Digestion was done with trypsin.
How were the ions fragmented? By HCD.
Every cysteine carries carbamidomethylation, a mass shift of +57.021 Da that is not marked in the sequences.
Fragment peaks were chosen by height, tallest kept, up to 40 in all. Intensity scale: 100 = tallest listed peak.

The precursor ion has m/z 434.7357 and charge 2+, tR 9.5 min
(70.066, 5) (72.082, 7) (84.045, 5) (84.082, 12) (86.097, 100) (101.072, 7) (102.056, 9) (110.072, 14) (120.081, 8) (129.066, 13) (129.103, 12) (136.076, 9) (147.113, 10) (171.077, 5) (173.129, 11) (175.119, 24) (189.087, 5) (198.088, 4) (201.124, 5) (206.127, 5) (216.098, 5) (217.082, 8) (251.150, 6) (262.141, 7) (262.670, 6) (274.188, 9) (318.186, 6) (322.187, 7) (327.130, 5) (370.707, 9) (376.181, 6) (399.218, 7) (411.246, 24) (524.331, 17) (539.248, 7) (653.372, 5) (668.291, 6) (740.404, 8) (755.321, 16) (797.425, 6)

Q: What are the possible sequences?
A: AGSEIHVR (0.99)

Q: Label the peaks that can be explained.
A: imm. V 72.082, imm. E-H2O 84.045, imm. L/I 86.097, a2 101.072, imm. E 102.056, imm. H 110.072, b2 129.066, y1 175.119, SE-CO internal 189.087, b3-H2O 198.088, b3 216.098, SE internal 217.082, IH internal 251.150, y4++ 262.670, y2 274.188, y5-H2O++ 318.186, b4-H2O 327.130, y6++ 370.707, y7++ 399.218, y3 411.246, y4 524.331, y5 653.372, y6 740.404, y7 797.425

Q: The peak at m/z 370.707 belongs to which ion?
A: m/z 370.707, ion y6++, the last 6 residues (SEIHVR), charge 2+.

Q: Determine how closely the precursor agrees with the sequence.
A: m/z (calc) = 434.7354; error = +0.7 ppm.

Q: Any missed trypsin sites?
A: It has none.

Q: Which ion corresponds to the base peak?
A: The peak at m/z 86.097 is the ion imm. L/I, which here means the immonium ion of leucine or isoleucine.